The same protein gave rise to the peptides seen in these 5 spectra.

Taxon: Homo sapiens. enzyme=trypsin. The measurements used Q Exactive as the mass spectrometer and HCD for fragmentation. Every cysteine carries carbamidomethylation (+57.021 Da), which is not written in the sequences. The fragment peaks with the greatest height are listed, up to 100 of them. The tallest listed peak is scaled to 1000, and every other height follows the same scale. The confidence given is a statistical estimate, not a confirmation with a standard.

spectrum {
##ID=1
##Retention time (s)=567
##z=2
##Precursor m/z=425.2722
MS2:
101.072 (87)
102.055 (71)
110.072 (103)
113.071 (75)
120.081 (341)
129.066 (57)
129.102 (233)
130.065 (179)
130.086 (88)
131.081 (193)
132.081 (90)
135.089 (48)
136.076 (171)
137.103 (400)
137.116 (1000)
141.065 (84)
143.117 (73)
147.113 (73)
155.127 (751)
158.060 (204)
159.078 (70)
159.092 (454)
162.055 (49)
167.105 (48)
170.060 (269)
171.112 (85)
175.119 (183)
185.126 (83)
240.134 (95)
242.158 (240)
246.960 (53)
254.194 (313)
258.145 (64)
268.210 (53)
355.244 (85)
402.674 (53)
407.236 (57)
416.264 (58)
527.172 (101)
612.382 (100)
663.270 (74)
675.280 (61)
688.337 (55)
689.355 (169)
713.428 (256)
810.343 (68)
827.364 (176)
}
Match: K(+8)TASVLSK(+8), 0.99
Ion assignments:
137.116 y1-H2O
155.127 y1
242.158 y2
355.244 y3
416.264 prec-H2O^2
612.382 y6
713.428 y7

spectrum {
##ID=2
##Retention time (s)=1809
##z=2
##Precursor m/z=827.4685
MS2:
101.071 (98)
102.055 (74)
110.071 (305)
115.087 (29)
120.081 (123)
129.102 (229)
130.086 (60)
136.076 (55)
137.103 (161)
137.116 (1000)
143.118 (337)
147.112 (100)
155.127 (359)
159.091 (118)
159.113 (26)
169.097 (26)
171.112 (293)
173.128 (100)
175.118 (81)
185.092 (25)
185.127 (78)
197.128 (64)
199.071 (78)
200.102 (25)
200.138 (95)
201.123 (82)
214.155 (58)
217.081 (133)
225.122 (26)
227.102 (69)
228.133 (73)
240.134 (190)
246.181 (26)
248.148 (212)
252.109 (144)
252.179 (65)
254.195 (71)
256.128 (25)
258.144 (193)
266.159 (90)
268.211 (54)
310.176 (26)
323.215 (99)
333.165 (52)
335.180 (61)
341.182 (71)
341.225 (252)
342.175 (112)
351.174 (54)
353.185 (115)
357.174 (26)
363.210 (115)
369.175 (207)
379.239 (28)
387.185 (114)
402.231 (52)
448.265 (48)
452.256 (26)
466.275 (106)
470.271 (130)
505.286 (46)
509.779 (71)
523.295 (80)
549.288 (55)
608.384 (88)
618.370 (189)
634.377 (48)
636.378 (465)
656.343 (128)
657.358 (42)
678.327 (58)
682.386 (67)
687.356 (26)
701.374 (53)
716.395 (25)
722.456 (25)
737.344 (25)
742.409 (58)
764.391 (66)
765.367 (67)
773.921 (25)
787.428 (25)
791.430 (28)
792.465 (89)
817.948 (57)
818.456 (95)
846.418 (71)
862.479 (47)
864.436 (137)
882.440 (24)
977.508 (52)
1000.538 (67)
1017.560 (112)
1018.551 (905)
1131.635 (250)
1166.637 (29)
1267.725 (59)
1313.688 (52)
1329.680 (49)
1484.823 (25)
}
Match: GLSEK(+8)LPEK(+8)WESVK(+8), 0.99
Ion assignments:
102.055 imm. E
137.116 y1-H2O
143.118 a2
155.127 y1
159.091 imm. W
171.112 b2
173.128 internal LS-CO
199.071 internal SE-H2O
201.123 internal LS
217.081 internal SE
227.102 internal PE
240.134 b3-H2O
248.148 internal EK(+8)-H2O
254.195 y2
258.144 b3
266.159 internal EK(+8)
323.215 y3-H2O
341.225 y3
363.210 internal PEK(+8)
369.175 b4-H2O
379.239 internal EK(+8)L
387.185 b4
452.256 y4-H2O
466.275 internal LSEK(+8)
470.271 y4
505.286 b5-H2O
509.779 y8^2
523.295 b5
549.288 internal PEK(+8)W
608.384 a6
618.370 b6-H2O
634.377 y10^2
636.378 b6
656.343 y5
657.358 b11^2
678.327 internal PEK(+8)WE
716.395 b7-NH3
742.409 y12^2
765.367 internal PEK(+8)WES
792.465 y6
818.456 prec-H2O^2
862.479 b8
1000.538 y8-H2O
1018.551 y8
1131.635 y9
1166.637 b10-H2O
1267.725 y10
1313.688 b11

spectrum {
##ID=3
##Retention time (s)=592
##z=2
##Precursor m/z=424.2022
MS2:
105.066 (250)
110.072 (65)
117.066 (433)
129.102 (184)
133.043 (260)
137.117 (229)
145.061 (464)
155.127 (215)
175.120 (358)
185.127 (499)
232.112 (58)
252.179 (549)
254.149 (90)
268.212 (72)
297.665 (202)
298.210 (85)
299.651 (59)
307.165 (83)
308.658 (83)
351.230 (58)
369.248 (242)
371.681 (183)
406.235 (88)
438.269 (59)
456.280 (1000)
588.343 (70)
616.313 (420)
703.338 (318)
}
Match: SGSCSAIR(+10), 0.99
Ion assignments:
117.066 a2
133.043 imm. C(cam)
145.061 b2
185.127 y1
298.210 y2
299.651 y5-H2O^2
308.658 y5^2
369.248 y3
371.681 y7-H2O^2
438.269 y4-H2O
456.280 y4
616.313 y5
703.338 y6

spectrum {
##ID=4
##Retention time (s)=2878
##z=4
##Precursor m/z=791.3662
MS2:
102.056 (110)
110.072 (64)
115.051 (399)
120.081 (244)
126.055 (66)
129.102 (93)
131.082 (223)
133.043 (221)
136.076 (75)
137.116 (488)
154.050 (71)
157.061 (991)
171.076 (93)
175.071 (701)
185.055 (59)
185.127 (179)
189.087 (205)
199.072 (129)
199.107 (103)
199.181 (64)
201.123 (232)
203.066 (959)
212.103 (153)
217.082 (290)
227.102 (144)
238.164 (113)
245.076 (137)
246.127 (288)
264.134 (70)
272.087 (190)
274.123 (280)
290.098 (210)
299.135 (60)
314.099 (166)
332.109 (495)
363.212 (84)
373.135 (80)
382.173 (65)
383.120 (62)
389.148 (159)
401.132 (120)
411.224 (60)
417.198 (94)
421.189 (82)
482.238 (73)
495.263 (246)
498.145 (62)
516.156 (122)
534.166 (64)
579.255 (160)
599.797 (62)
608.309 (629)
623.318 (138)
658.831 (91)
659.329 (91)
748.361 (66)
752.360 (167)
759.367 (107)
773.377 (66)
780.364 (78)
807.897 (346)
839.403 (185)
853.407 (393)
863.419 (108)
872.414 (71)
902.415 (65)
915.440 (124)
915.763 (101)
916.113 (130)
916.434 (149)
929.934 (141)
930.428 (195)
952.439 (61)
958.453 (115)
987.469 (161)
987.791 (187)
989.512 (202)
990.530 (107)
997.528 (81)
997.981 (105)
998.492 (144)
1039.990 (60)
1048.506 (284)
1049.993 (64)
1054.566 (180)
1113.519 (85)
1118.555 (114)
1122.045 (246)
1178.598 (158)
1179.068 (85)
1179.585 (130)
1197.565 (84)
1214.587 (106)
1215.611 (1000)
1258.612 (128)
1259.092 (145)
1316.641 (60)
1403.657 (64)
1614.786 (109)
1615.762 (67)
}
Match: SDSEDICLFTK(+8)DEPNSTPEK(+8)TEQFYR(+10), 0.99
Ion assignments:
102.056 imm. E
120.081 imm. F
133.043 imm. C(cam)
136.076 imm. Y
171.076 internal ST-H2O
175.071 a2
185.055 b2-H2O
185.127 y1
189.087 internal ST
199.072 internal SE-H2O
199.107 internal TP
203.066 b2
212.103 internal PN
217.082 internal SE
227.102 internal EP
238.164 internal TK(+8)
245.076 internal ED
246.127 internal IC-CO
272.087 b3-H2O
274.123 internal IC
290.098 b3
299.135 internal PNS
314.099 internal DSE-H2O
332.109 internal DSE
363.212 internal PEK(+8)
389.148 internal DIC
401.132 b4-H2O
421.189 internal CLF
495.263 y3
516.156 b5-H2O
534.166 b5
599.797 y9-NH3^2
608.309 y9^2
623.318 y4
658.831 y10^2
659.329 y10^2 iso1
748.361 y18^3
752.360 y5
759.367 y12^2
807.897 y13^2
839.403 y20^3
853.407 y6
863.419 y14-H2O^2
872.414 y14^2
915.440 y22^3
929.934 y15^2
930.428 y15^2 iso1
958.453 y23^3
987.469 y24^3
989.512 y7
997.981 y16^2
998.492 y16^2 iso1
1039.990 y17-NH3^2
1048.506 y17^2
1113.519 y18-NH3^2
1118.555 y8
1122.045 y18^2
1178.598 y19^2
1215.611 y9
1258.612 y20^2
1316.641 y10
1614.786 y13

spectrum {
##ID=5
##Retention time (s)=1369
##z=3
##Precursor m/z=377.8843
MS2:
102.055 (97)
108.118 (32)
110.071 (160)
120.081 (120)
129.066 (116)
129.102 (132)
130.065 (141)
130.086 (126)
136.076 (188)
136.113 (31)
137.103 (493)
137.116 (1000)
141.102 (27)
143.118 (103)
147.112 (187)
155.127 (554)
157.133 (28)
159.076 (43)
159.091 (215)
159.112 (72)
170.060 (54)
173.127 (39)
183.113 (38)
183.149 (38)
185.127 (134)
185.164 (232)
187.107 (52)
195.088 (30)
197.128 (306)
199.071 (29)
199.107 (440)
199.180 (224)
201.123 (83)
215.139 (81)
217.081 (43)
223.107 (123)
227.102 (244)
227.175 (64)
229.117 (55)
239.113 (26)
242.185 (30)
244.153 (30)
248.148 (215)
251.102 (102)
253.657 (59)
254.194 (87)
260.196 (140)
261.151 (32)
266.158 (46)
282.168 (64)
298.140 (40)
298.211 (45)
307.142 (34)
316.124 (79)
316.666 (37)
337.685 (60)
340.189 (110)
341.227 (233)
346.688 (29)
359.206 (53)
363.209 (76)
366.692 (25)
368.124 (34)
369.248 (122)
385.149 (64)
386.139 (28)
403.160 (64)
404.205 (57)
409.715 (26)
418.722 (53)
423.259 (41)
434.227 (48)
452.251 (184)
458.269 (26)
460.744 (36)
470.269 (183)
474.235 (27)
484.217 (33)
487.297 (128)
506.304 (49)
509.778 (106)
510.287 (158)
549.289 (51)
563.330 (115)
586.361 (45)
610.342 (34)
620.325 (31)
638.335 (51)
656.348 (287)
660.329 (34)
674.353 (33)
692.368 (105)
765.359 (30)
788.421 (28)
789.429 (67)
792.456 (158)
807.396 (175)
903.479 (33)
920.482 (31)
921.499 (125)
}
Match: LPEK(+8)WESVK(+8), 0.99
Ion assignments:
102.055 imm. E
137.116 y1-H2O
155.127 y1
159.091 imm. W
183.149 a2
254.194 y2
340.189 b3
341.227 y3
363.209 internal PEK(+8)
385.149 internal WES-H2O
403.160 internal WES
470.269 y4
509.778 y8^2
549.289 internal PEK(+8)W
638.335 y5-H2O
656.348 y5
765.359 internal PEK(+8)WES
792.456 y6
921.499 y7

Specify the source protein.
Ribosomal L1 domain-containing protein 1 (RSL1D1, O76021).

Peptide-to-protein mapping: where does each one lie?
SDSEDICLFTKDEPNSTPEKTEQFYR (90-115), SGSCSAIR (208-215), GLSEKLPEKWESVK (236-249), LPEKWESVK (241-249), KTASVLSK (311-318).

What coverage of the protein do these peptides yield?
56 of 490 residues; coverage 11%.